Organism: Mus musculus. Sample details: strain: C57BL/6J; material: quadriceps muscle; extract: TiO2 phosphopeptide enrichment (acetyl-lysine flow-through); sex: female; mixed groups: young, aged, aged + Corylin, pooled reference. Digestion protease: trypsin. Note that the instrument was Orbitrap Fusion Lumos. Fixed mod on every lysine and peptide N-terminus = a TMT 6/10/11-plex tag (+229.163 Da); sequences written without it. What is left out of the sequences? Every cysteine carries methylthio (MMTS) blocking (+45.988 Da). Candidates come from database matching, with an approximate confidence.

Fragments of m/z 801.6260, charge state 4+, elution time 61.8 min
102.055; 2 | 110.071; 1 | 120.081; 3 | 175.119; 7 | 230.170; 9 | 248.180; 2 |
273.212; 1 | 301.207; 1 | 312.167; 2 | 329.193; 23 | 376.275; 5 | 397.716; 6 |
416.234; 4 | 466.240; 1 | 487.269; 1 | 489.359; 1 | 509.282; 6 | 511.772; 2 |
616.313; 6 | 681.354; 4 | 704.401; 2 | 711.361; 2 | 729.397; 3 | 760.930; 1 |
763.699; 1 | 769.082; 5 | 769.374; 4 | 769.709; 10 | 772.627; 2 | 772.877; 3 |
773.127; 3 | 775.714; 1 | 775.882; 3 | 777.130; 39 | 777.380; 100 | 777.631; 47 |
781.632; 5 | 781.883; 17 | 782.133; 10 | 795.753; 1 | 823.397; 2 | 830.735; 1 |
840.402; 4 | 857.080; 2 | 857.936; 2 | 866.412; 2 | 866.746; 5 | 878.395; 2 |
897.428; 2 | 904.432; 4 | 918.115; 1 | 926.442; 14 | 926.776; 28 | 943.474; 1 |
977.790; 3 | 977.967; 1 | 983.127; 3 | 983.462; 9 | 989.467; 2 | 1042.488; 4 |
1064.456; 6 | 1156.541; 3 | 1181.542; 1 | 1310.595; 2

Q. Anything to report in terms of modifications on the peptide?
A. Yes, the peptide has phosphorylation on T20.

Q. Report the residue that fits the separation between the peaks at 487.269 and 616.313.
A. Difference 129.044, in line with glutamate (E) (residue mass 129.043).

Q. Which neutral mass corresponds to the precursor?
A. The expression (m/z − 1.00728) × 4 evaluates to 3202.475 Da.

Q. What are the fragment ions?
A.
y1 +R 175.119
y3 +PG 329.193
b1 +A 301.207
b2 +D 416.234
b3 +A 487.269
b4 +E 616.313
b5 +L 729.397
b6 +C 878.395
b8 +AD 1064.456
b9^2 +K 711.361
b10^2 +E 775.882
b11^2 +E 840.402
b12^2 +Q 904.432
b13^2 +F 977.967
b14^2 +E 1042.488
b16^2 +LD 1156.541
b17^3 +R 823.397
b18^3 +E 866.412
y3-NH3 312.167
y5-H3PO4 509.282
y7-H3PO4^2 397.716
y9-H3PO4^2 511.772
a1 273.212
p-H3PO4^4 777.130
immonium E 102.055
immonium F 120.081
cleaved tag 230.170
p-H3PO4^4 13C 777.380
p-H3PO4^4 13C2 777.631
b18^3 13C 866.746

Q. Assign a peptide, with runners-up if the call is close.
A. ADAELCADKEEQFELDREPT[Phospho]PGR (99%)